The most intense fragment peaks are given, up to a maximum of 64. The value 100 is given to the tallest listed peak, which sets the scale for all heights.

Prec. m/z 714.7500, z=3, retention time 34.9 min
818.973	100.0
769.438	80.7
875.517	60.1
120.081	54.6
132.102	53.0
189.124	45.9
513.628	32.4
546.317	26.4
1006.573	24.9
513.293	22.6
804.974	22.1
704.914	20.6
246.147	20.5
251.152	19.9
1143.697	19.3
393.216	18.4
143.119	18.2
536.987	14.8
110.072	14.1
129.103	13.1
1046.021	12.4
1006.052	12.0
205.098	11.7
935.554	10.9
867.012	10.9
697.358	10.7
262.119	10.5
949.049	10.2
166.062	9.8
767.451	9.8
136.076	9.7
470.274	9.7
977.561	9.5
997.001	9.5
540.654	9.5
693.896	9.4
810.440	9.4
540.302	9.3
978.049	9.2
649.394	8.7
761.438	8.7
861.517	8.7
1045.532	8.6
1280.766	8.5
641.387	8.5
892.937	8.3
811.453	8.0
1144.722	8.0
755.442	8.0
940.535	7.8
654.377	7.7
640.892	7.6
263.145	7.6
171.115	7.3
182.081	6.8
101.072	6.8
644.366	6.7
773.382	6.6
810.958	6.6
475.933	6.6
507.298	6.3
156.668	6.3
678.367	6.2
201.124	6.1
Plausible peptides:
- IHSVRLPGLVAHQEVIFGGL (very high, 99%)
Modified residues: none
Elemental formula: C99H160N28O25
Theoretical neutral mass: 2141.2109 Da
Bond coverage: 10 of 19
Neutral mass: 2141.228 Da
Termini: one end was not made by the enzyme
Residues whose order the peaks leave open: I1-H2, S3-A11
Fragment matches: 132.102: y1, 189.124: y2, 246.147: y3, 393.216: y4, 251.152: b2, 1143.697: b11, 1280.766: b12, 640.892: b12^2+, 704.914: b13^2+, 769.438: b14^2+, 818.973: b15^2+, 875.517: b16^2+, 949.049: b17^2+, 977.561: b18^2+, 171.115: y2-H2O, 1006.573: y19-NH3^2+, 867.012: b16-NH3^2+, 940.535: b17-NH3^2+, 205.098: internal-FG, 262.119: internal-FGG, 101.072: immonium Q, 110.072: immonium H, 120.081: immonium F

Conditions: This one is from Desulfofundulus sp. TPOSR. The proteins had been digested by trypsin. These are HCD spectra acquired on Orbitrap Exploris 480.